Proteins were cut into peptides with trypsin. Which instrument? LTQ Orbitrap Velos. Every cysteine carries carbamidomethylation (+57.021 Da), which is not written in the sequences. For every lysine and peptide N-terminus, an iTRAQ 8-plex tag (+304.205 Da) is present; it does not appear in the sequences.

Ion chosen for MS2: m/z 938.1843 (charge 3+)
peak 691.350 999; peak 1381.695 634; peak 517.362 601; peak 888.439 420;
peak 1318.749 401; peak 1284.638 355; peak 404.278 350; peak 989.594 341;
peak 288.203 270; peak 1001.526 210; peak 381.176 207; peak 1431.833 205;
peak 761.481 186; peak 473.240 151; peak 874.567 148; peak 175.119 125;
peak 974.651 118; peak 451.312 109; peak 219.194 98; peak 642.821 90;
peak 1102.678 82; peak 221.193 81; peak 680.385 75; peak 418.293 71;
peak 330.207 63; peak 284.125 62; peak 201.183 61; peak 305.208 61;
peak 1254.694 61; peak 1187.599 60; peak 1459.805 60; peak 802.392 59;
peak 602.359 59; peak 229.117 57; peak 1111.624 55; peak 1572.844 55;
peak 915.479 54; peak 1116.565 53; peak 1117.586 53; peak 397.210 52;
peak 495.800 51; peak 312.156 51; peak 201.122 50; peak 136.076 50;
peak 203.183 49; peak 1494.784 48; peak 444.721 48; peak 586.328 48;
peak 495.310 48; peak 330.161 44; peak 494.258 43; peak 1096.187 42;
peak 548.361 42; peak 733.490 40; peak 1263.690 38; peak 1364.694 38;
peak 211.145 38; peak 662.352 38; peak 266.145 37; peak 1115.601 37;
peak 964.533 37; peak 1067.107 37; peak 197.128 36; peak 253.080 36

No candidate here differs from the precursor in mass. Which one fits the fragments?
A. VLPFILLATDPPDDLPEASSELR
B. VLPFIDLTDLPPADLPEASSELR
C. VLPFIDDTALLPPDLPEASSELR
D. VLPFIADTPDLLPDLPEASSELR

Answer: B

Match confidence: 0.99
Peaks accounted for: 175.119 (y1) | 201.122 (ID-28 internal) | 211.145 (LP internal) | 229.117 (ID internal) | 284.125 (PAD internal) | 288.203 (y2) | 381.176 (PPAD internal) | 397.210 (PADL internal) | 404.278 (b1) | 444.721 (y8(2+)) | 473.240 (PFID internal) | 494.258 (PPADL internal) | 517.362 (b2) | 642.821 (y12(2+)) | 662.352 (y6) | 691.350 (y13(2+)) | 733.490 (a4) | 761.481 (b4) | 874.567 (b5) | 888.439 (y8) | 989.594 (b6) | 1001.526 (y9) | 1102.678 (b7) | 1116.565 (y10) | 1187.599 (y11) | 1284.638 (y12) | 1318.749 (b9) | 1381.695 (y13) | 1431.833 (b10) | 1494.784 (y14)